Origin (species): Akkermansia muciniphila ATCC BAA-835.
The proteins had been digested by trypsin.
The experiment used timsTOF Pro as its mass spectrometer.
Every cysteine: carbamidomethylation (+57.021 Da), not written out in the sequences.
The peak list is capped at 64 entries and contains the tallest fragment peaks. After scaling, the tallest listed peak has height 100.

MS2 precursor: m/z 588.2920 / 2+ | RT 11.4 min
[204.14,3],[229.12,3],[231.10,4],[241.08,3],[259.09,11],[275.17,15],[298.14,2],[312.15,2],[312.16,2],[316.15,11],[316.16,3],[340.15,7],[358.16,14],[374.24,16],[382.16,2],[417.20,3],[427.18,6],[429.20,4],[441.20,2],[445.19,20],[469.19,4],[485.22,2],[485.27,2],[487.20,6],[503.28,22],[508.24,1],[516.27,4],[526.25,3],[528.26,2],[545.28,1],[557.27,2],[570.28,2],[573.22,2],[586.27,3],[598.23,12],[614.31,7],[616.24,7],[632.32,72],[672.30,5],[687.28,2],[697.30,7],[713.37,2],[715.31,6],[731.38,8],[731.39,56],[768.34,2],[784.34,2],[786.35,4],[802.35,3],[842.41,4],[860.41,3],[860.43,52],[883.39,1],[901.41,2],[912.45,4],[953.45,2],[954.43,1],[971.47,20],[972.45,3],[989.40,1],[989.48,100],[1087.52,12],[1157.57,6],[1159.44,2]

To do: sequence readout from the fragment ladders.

With m/z 588.2920 and charge 2+, the precursor has a neutral mass of 1174.569 Da.

Reading from the C-terminal end, the y series starts at water plus a proton (19.018):
y? 275.17: +256.15 = possibly K + Q (order not shown)
y? 374.24: +99.07 = V
y? 503.28: +129.04 = E
y? 632.32: +129.04 = E
y? 731.39: +99.07 = V
y? 860.43: +129.04 = E
y? 989.48: +129.05 = E
From the final y ion to the whole peptide (MH+): 186.10 = possibly W, or S + V (order not shown)

b ladder (N-terminus first), start = proton (1.007):
b? 316.15: +315.14 = residues not identified by this step
b? 445.19: +129.04 = E
b? 802.35: +357.16 = residues not identified by this step
b? 901.41: +99.06 = V
b? 972.45: +71.04 = A
End of the b ladder to MH+ - H2O: 185.12 = possibly G + K (order not shown)

Putting the steps together: [186.10 Da]EEVEEVA[185.12 Da]. This is not a full sequence.

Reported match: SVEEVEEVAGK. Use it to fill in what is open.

186.10: SV, 186.100 by calculation
185.12: GK, 185.116 by calculation
Whole peptide: calculated 1174.572 Da, measured 1174.569.

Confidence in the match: 0.99
Identified fragments: y3 +AGK 275.17; y4 +V 374.24; y5 +E 503.28; y6 +E 632.32; y7 +V 731.39; y8 +E 860.43; y9 +E 989.48; b3 +SVE 316.15; b4 +E 445.19; b7 +VEE 802.35; b8 +V 901.41; b9 +A 972.45; y5-H2O 485.27; y6-H2O 614.31; y7-H2O 713.37; y8-H2O 842.41; y9-H2O 971.47; b3-H2O 298.14; b4-H2O 427.18; b5-H2O 526.25; b7-H2O 784.34; b8-H2O 883.39; a4 417.20; internal-EE-H2O 241.08; internal-EE 259.09; internal-VEE 358.16; internal-EEVA 429.20; internal-EEVE 487.20